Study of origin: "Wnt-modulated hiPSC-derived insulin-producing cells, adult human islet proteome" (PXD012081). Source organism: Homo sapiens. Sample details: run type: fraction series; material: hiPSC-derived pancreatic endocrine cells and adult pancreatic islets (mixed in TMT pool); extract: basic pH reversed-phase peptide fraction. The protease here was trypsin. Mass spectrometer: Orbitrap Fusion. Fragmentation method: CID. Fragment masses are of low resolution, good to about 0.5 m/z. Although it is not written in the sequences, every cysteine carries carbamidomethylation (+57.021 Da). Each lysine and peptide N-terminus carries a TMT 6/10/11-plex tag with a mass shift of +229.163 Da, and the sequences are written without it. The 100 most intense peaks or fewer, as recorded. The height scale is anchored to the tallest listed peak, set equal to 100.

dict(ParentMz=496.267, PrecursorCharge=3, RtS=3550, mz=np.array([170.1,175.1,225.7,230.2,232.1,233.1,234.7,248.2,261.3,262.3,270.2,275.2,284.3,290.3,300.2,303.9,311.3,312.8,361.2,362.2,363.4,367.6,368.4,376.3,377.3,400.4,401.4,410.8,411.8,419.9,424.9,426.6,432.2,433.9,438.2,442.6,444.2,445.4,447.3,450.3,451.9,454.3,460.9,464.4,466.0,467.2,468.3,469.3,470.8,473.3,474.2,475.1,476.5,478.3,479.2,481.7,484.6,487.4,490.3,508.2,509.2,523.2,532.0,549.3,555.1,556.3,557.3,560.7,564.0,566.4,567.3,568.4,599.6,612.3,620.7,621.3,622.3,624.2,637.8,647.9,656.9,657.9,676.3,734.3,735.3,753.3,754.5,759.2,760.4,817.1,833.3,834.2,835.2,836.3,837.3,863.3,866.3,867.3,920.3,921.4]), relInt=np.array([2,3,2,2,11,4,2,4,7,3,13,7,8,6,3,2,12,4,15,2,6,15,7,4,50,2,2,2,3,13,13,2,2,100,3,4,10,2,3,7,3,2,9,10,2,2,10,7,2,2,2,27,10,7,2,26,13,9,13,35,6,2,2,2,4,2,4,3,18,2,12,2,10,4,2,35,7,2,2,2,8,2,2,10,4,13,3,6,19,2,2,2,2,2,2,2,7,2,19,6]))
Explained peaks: 175.1: y1 | 361.2: y3 | 508.2: y4 | 621.3: y5 | 311.3: y5²⁺ | 734.3: y6 | 367.6: y6²⁺ | 460.9: y8²⁺ | 468.3: b2 | 567.3: b3 | 284.3: b3²⁺ | 753.3: b5 | 377.3: b5²⁺ | 433.9: b6²⁺ | 564.0: b8²⁺ | 599.6: b9²⁺ | 656.9: b10²⁺ | 450.3: b2-H2O | 424.9: b6-H2O²⁺ | 362.2: y3 isotope | 509.2: y4 isotope | 568.4: b3 isotope | 622.3: y5 isotope | 735.3: y6 isotope | 754.5: b5 isotope
Matches:
1) HTVGELLM[Oxidation]ADR: 0.99
Mods: oxidation on M8
Chemical formula: C60[13C]4H108N17[15N]O20S
Monoisotopic mass: 1485.7813 Da
Backbone bonds with an ion: 8 of 10
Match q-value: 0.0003
Protein match: Sodium-dependent multivitamin transporter (SLC5A6, Q9Y289)
Residues: 54-64
Species: Homo sapiens
Order not fixed by the main ion series: H1-T2, G4-E5